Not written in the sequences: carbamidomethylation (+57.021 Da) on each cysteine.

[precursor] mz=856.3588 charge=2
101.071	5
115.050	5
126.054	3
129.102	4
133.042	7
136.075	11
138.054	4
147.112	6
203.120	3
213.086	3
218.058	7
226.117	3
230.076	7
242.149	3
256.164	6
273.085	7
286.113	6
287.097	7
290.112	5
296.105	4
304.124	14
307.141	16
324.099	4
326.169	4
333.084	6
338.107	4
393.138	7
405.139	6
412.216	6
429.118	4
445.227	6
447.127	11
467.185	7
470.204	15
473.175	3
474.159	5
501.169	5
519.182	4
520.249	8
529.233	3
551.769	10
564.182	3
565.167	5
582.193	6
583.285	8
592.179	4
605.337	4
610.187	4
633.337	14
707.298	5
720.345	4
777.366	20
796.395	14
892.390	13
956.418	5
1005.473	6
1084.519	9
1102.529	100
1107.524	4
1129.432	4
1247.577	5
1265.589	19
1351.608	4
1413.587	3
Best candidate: GGDGCYPLDGHLYCK, fairly confident
PTMs: only the fixed ones | Molecular formula: C73H106N20O24S2 | Calculated mass: 1710.7130 Da | Precursor error: -5.8 ppm | Explained intensity: 66% | Cleavages seen: 13 of 14 | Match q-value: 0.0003 | Protein: Zyxin (LOC116286839, A0A6P8H1K7) | Protein positions: 266-280 | Measured neutral mass: 1710.703 Da | Order taken from the database: none
Peak labels:
  1102.53 y9
  777.37 y6
  1265.59 y10
  307.14 y2
  470.20 y3
  892.39 y7
  136.08 Imm-Y
  447.13 b5
  551.77 y9++
  1084.52 y9-H2O
  520.25 int. PLDGH
  583.29 y4
  218.06 int. GC
  287.10 b4
  230.08 b3
  133.04 Imm-C(cam)
  1005.47 y8
  582.19 a6
  333.08 int. DGC
  147.11 y1
  115.05 b2
  290.11 y2-NH3
  1247.58 y10-H2O
  129.10 y1-H2O
  610.19 b6
  592.18 b6-H2O
  720.35 y5
  326.17 int. PLD
  296.11 int. CY-CO
  324.10 int. CY
  429.12 b5-H2O
  1129.43 b11

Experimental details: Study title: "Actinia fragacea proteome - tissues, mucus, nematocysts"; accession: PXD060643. The sample under study is from Actinia fragacea. Experimental condition: extract: SDT buffer protein extract, trypsin digest. Proteins were digested with trypsin. The mass spectrometer was Q Exactive HF.